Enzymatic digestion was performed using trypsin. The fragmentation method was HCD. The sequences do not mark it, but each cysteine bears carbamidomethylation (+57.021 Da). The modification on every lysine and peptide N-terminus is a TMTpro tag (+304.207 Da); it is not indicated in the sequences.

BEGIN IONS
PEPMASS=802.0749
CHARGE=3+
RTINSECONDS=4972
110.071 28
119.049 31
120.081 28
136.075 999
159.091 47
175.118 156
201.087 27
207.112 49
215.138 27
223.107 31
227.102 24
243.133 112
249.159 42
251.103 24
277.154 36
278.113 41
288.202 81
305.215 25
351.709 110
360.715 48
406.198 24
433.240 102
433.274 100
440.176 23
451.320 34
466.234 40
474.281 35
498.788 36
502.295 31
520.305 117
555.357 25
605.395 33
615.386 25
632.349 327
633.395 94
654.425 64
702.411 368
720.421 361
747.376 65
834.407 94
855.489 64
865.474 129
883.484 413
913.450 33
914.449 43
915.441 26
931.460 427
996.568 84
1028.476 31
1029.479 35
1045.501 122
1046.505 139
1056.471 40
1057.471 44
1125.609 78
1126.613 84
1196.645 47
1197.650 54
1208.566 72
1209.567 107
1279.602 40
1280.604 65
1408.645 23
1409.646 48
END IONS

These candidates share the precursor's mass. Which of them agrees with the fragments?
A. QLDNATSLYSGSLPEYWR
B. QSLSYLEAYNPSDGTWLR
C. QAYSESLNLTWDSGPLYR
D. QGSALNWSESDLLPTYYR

Option B. Matched b and y ions: 2 for A, 19 for B, 2 for C and 3 for D.

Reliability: confident, 99%
What each peak is:
imm. Y	136.075
imm. W	159.091
y1	175.118
internal EA	201.087
internal LE-CO	215.138
internal SY-CO	223.107
internal LE	243.133
internal YL-CO	249.159
internal SY	251.103
internal YL	277.154
internal YN	278.113
y2	288.202
whole tag	305.215
internal YLE	406.198
b1	433.274
y8^2	466.234
y3	474.281
b2-H2O	502.295
b2	520.305
a3	605.395
y5	632.349
b4-H2O	702.411
b4	720.421
y6	747.376
y7	834.407
a5	855.489
b5-H2O	865.474
b5	883.484
y8-H2O	913.450
y8	931.460
b6	996.568
y9-NH3	1028.476
y9-NH3+i	1029.479
y9	1045.501
y9+i	1046.505
b7	1125.609
b7+i	1126.613
b8	1196.645
b8+i	1197.650
y10	1208.566
y10+i	1209.567
y11	1279.602
y12	1408.645